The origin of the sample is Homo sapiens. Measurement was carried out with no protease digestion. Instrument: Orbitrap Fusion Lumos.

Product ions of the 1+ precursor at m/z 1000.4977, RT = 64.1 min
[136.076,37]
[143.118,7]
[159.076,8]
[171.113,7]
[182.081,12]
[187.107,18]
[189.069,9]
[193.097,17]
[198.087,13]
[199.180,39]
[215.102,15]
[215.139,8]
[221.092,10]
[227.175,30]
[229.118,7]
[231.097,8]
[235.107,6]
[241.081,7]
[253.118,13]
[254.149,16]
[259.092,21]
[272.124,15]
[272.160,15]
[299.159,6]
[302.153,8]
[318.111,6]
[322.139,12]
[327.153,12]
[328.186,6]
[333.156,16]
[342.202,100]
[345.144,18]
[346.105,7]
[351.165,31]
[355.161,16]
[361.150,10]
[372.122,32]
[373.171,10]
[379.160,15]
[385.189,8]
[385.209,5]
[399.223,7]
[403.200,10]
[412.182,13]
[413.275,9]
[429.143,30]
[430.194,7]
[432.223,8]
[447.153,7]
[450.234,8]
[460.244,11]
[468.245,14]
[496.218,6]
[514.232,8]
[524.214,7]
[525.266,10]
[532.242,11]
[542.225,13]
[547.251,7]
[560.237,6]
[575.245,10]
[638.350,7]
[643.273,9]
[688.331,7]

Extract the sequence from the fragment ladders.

A precursor at m/z 1000.4977 with charge 1+ means a neutral mass of 999.490 Da.

y ladder (C-terminus first), start = water + proton (19.018):
y1 182.081: +163.063 = Y
y2 345.144: +163.063 = Y
y ion 560.237: +215.093 = a gap (could be N + T, or Q + S, in either order)
Last y -> MH+ (whole peptide): 440.26 = a gap, not read here

Here is the b series, read from the N-terminus and starting from a proton (1.007):
b2 227.175: +226.168 = a gap consistent with L/I + L/I
b3 342.202: +115.027 = D

Joining the ladders at b 342.202 and y 560.237: 99.07 = V

Partial sequence: (226.168 Da)DV(215.093 Da)YY.

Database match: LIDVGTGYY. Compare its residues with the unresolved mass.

LI weighs 226.168, for the gap of 226.168.
GTG weighs 215.091, for the gap of 215.093.
Total: 999.491 Da calculated, 999.490 Da from the precursor.

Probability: 0.99
Peak identities: 136.08 = imm. Y; 182.08 = y1+; 199.18 = a2+; 227.18 = b2+; 272.12 = int. DVG; 322.14 = int. TGY; 328.19 = int. IDV; 342.20 = b3+; 345.14 = y2+; 373.17 = int. DVGT; 379.16 = int. GTGY; 385.21 = int. IDVG; 542.23 = y5-H2O+; 560.24 = y5+; 638.35 = b7-H2O+